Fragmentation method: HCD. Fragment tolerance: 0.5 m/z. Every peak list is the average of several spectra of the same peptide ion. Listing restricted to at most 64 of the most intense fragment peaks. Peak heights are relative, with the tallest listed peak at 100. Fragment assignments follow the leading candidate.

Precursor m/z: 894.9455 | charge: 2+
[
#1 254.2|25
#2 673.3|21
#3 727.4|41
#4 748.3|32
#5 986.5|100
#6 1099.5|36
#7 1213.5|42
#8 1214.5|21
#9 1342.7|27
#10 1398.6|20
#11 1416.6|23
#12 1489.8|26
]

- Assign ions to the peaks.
  m/z 986.5: y8
m/z 1213.5: y10
m/z 1099.5: y9
m/z 748.3: y6
m/z 1342.7: y11
m/z 1489.8: y12
m/z 1416.6: b12
m/z 1214.5: y10 isotope
m/z 673.3: b6-NH3
m/z 1398.6: b12-H2O

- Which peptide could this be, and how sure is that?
  1. EGIFENIHTMEDLLK - 99%

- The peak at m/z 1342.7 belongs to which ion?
  It is y11 at m/z 1342.7: the last 11 residues (ENIHTMEDLLK), charge 1+.